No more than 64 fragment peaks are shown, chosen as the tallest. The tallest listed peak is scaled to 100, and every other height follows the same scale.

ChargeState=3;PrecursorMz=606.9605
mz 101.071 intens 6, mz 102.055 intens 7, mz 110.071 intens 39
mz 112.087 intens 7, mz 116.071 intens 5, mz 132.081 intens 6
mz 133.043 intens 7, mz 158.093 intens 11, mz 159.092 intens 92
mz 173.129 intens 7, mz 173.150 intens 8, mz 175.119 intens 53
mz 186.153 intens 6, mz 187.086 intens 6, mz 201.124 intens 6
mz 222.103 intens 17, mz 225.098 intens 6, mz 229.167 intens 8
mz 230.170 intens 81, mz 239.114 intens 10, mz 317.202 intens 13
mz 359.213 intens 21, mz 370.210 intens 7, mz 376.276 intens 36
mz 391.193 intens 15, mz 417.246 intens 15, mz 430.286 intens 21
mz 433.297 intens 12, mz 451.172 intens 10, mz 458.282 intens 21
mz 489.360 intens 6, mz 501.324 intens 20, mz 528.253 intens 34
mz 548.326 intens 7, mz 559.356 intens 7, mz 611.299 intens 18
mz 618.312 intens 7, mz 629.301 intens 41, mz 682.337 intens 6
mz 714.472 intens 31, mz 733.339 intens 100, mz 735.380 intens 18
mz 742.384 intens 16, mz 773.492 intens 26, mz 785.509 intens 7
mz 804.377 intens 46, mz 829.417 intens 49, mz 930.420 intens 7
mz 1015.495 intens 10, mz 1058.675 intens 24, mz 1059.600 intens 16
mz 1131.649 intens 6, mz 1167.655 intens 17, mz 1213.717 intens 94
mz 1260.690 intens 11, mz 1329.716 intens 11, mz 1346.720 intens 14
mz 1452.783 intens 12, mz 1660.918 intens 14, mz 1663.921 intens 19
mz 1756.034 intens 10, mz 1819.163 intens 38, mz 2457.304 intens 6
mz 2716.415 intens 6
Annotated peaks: 175.119: y1+; 391.193: y3+; 528.253: y4+; 629.301: y5+; 742.384: y6+; 829.417: y7+; 1015.495: y8+; 359.213: b1+; 458.282: b2+; 618.312: b3+; 733.339: b4+; 804.377: b5+; 158.093: y1-NH3+; 430.286: a2+; 173.129: SL-CO internal; 201.124: SL internal; 225.098: HS internal; 239.114: TH internal; 102.055: Imm-E; 110.071: Imm-H; 112.087: Imm-R-NH3; 133.043: Imm-C(cam); 159.092: Imm-W; 230.170: tag ion
Ranked matches:
1. [+229.1629]-EVC[+57.0215]DAWSLTHSER | 99%
Formula: C74[13C]4H120N21[15N]O26S
Calculated monoisotopic mass: 1817.8569 Da
Error: +1.5 ppm
Explained intensity: 54%
Backbone bonds with an ion: 11 of 12
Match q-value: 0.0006
From protein: Engulfment and cell motility protein 3 (ELMO3, Q96BJ8)
Residues: 36-48
Species: Homo sapiens
Observed mass: 1817.860 Da
Order not shown by the fragments: S11-E12

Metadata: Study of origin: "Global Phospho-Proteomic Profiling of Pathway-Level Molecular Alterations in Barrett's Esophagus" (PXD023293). The analysed material came from Homo sapiens. Protein digestion was performed with trypsin. Mass spectrometer: Q Exactive HF-X. The software merged each recognised isotope cluster into one peak at charge 1.